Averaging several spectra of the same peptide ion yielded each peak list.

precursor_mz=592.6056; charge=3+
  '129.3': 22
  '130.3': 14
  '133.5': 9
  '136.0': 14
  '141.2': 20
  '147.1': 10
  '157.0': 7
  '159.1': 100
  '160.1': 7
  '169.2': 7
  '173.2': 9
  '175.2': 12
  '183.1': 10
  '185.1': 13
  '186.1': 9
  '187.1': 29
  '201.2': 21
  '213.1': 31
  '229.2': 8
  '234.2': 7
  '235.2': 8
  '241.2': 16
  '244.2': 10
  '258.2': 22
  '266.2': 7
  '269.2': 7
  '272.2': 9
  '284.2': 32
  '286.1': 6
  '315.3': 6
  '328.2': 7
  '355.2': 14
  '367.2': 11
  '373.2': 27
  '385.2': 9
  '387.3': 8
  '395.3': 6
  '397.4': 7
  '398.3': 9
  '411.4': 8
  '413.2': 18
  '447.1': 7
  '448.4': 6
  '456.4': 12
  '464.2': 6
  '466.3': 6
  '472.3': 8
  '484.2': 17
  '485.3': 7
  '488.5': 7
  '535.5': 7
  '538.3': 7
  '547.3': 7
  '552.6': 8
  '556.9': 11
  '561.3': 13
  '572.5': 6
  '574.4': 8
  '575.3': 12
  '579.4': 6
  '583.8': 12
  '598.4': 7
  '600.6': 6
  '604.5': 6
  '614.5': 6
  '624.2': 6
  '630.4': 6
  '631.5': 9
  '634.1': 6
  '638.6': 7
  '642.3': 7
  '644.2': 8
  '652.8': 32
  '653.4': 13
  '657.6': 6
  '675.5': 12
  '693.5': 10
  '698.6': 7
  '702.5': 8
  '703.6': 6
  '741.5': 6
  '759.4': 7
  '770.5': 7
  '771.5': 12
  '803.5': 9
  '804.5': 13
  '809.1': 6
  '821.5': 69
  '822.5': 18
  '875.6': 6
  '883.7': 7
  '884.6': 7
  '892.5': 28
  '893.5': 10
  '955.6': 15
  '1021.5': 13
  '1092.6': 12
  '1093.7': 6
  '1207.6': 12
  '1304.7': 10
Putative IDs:
1. GEWVPDAEAPYYNHK: 0.99
Modifications: none
Backbone bonds with an ion: 12 of 14
Ions assigned: y1 (147.1) | y2 (284.2) | y3 (398.3) | y4 (561.3) | y6 (821.5) | y6²⁺ (411.4) | y7 (892.5) | y8 (1021.5) | y9 (1092.6) | y10 (1207.6) | y10²⁺ (604.5) | y11 (1304.7) | y11²⁺ (652.8) | y12²⁺ (702.5) | b2 (187.1) | b3 (373.2) | b4 (472.3) | y2-H2O (266.2) | y12-H2O²⁺ (693.5) | b2-H2O (169.2) | b3-H2O (355.2) | Y immonium (136.0) | W immonium (159.1) | y6 M+1 (822.5) | y7 M+1 (893.5) | y9 M+1 (1093.7)

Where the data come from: Sample organism: Zea mays. Fragmentation used: HCD. MS2 resolution: low (0.5 m/z tolerance).